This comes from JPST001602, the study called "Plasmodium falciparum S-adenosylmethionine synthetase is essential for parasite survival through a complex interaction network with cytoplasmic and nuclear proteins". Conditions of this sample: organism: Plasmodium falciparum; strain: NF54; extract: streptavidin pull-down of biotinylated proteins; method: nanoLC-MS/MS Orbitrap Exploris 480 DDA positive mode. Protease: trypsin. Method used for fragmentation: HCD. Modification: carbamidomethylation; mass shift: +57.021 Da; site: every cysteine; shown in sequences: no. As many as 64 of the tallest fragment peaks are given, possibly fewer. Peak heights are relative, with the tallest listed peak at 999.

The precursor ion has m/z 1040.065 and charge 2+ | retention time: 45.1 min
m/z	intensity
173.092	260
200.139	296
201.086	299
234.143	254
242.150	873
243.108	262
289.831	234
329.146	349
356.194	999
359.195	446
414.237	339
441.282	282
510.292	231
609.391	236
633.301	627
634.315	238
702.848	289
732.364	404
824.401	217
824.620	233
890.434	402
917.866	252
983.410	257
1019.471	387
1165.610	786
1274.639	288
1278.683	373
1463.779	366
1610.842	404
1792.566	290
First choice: LQNIFGQIGEIENIYLSK (fairly high, 90%)
Matched intensity: 38%
Measured neutral mass: 2078.115 Da
Residues whose order the peaks leave open: L1-Q2, G6-Q7, G9-I14, Y15-L16, S17-K18
Fragment annotation: b3 (356.194), b2 (242.150), y10 (1165.610), y14 (1610.842), y11 (1278.683), y13 (1463.779), y2 (234.143), y4 (510.292)